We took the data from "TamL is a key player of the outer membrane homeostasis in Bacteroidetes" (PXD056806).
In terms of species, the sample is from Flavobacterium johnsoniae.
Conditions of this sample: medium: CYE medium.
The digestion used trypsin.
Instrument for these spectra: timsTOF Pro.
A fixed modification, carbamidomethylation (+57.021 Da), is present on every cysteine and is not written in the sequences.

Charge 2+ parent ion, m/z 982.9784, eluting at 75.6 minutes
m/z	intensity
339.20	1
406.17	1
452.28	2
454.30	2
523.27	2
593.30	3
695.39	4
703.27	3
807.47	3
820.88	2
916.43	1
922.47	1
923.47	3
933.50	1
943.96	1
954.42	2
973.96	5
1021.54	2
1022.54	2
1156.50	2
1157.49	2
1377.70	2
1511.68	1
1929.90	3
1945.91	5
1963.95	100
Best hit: NWDTADQLVESINGFQK - strong
Modified residues: none; Elemental formula: C86H129N23O30; Precursor error: +7.5 ppm; Explained intensity: 11%; Cleavages seen: 5 of 16; Observed mass: 1963.942 Da; Stretches of unproven order: N1-A5, Q7-L8, E10-I12, N13-K17
Marked peaks: 593.30 -> y5 | 922.47 -> y8 | 1021.54 -> y9 | 1377.70 -> y12 | 703.27 -> b6 | 973.96 -> precursor-H2O++ | 1022.54 -> y9 isotope